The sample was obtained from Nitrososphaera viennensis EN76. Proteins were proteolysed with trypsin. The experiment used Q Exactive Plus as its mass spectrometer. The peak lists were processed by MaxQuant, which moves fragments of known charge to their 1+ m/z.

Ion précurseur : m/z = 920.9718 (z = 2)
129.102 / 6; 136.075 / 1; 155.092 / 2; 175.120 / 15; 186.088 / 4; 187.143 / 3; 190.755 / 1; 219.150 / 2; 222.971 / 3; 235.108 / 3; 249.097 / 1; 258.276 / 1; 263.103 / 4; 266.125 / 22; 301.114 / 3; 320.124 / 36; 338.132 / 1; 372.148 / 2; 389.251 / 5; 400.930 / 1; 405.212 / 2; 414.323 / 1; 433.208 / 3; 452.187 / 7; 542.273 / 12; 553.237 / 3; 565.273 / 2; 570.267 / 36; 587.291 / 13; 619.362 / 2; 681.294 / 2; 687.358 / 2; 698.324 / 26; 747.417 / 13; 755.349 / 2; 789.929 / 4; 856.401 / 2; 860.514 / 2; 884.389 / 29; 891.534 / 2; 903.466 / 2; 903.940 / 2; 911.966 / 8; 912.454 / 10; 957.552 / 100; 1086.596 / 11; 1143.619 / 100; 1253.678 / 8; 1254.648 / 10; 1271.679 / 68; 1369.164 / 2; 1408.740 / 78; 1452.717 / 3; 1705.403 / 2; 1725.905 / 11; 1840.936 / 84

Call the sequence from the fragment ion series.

Precursor: m/z 920.9718; charge: 2+; neutral mass: 1839.929 Da.

y series, reading in from the C-terminus, initial value water plus a proton (19.018):
y1 175.120: +156.102 = R
y3 389.251: +214.131 = a gap that may be L/I + T (this step gives no order)
y5 619.362: +230.111 = a gap that may be M + V (this step gives no order)
y(n) 747.417: +128.055 = a gap that may be Q, or A + G (this step gives no order)
y(n) 860.514: +113.097 = L/I
y(n) 957.552: +97.038 = P
y(n) 1086.596: +129.044 = E
y(n) 1143.619: +57.023 = G
y(n) 1271.679: +128.060 = Q
y(n) 1408.740: +137.061 = H
y(n) 1725.905: +317.165 = an unresolved gap
What is left from the last y ion to MH+: 115.03 = D

Series: b; read from: N-terminus; start: a proton (1.007):
b2 263.103: +262.096 = a gap that may be D + F, or M + M (this step gives no order)
b3 320.124: +57.021 = G
b4 433.208: +113.084 = L/I
b5 570.267: +137.059 = H
b6 698.324: +128.057 = Q
b7 755.349: +57.025 = G
b8 884.389: +129.040 = E

Joining the ladders at b 263.103 and y 1725.905: 147.06 = F

Together the steps give DFGLHQGEPL(128.055 Da)(230.111 Da)(214.131 Da)R, with each open stretch written as its mass. Leu and Ile weigh the same, so both are written L.

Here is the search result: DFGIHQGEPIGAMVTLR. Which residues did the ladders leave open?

Gap 128.055 -> GA (128.059)
Gap 230.111 -> MV (230.109)
Gap 214.131 -> TL (214.132)
The whole peptide comes to 1839.930 Da, against 1839.929 measured.

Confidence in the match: 99%
Assigned peaks: 175.12 y1 | 186.09 int QG | 235.11 a2 | 263.10 b2 | 266.13 int HQ | 320.12 b3 | 389.25 y3 | 405.21 a4 | 433.21 b4 | 452.19 int HQGE | 542.27 a5 | 570.27 b5 | 619.36 y5 | 681.29 b6-17 | 698.32 b6 | 747.42 y7 | 755.35 b7 | 789.93 y15(2+) | 856.40 a8 | 860.51 y8 | 884.39 b8 | 911.97 parent-18(2+) | 912.45 parent-17(2+) | 957.55 y9 | 1086.60 y10 | 1143.62 y11 | 1253.68 y12-18 | 1254.65 y12-17 | 1271.68 y12 | 1408.74 y13 | 1725.91 y16 | 1840.94 parent